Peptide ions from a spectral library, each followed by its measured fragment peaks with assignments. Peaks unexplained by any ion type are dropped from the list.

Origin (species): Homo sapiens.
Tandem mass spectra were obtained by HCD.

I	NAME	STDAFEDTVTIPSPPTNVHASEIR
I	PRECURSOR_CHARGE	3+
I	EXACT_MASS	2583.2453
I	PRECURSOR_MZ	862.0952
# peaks
Mz 157.10 Int 3 "internal PS-CO"
Mz 161.09 Int 2 "a2"
Mz 175.12 Int 2 "y1"
Mz 185.09 Int 2 "internal PS"
Mz 189.09 Int 3 "b2"
Mz 277.12 Int 2 "internal FE"
Mz 286.10 Int 5 "b3-H2O"
Mz 288.20 Int 4 "y2"
Mz 304.11 Int 9 "b3"
Mz 346.12 Int 2 "internal EDT"
Mz 357.14 Int 3 "b4-H2O"
Mz 375.15 Int 10 "b4"
Mz 463.18 Int 2 "internal DAFE"
Mz 493.19 Int 3 "internal FEDT"
Mz 494.22 Int 2 "a5"
Mz 504.21 Int 3 "b5-H2O"
Mz 522.22 Int 7 "b5"
Mz 562.30 Int 4 "y10 2+"
Mz 610.82 Int 100 "y11 2+"
Mz 633.25 Int 2 "b6-H2O"
Mz 651.26 Int 3 "b6"
Mz 654.34 Int 8 "y12 2+"
Mz 693.86 Int 3 "y13-H2O 2+"
Mz 694.36 Int 6 "y6-H2O"
Mz 702.86 Int 67 "y13 2+"
Mz 712.37 Int 8 "y6"
Mz 759.41 Int 11 "y14 2+"
Mz 766.29 Int 4 "b7"
Mz 809.93 Int 4 "y15 2+"
Mz 810.43 Int 7 "y15 2+ iso1"
Mz 849.32 Int 4 "b8-H2O"
Mz 867.34 Int 5 "b8"
Mz 948.39 Int 4 "b9-H2O"
Mz 1026.52 Int 2 "y9"
Mz 1049.44 Int 5 "b10-H2O"
Mz 1123.58 Int 8 "y10"
Mz 1162.54 Int 2 "b11-H2O"
Mz 1220.64 Int 9 "y11"
Mz 1307.67 Int 3 "y12"
Mz 1404.72 Int 26 "y13"
Estimated confidence: 0.99